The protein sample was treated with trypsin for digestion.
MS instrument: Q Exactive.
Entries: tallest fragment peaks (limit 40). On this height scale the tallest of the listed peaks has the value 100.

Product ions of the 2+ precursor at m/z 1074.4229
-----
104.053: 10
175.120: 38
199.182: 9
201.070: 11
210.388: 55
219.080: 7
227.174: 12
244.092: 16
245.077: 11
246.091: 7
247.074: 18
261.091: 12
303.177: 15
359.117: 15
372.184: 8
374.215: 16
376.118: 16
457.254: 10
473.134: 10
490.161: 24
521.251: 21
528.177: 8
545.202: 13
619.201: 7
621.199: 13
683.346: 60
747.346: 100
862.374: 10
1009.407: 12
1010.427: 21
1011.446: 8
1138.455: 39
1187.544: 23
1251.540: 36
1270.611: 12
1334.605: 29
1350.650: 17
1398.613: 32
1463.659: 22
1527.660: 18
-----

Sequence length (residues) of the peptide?
Peptide length = 17 residues.

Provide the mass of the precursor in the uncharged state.
2146.831 Da, which is the difference m/z − 1.00728 multiplied by 2.

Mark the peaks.
y6	747.346
y6-CH4SO	683.346
y9	1138.455
y1	175.120
y10	1251.540
y11	1398.613
y11-CH4SO	1334.605
b4	490.161
y10-CH4SO	1187.544
y12-CH4SO	1463.659
y4	521.251
y12	1527.660
b2	247.074
y3	374.215
internal-EN	244.092
b3	376.118
y2	303.177
b5	621.199
internal-ME	261.091
y8	1009.407
internal-DE	245.077
y7	862.374
b4-NH3	473.134
y4-CH4SO	457.254
immonium M	104.053
internal-NM	246.091
a2	219.080

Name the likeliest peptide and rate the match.
MDENMEFLEM[Oxidation]DPEM[Oxidation]AQR
Chance of being right: 0.99

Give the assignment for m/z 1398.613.
m/z 1398.613 is due to y11, that is, the last 11 residues (FLEMDPEMAQR), charge 1+.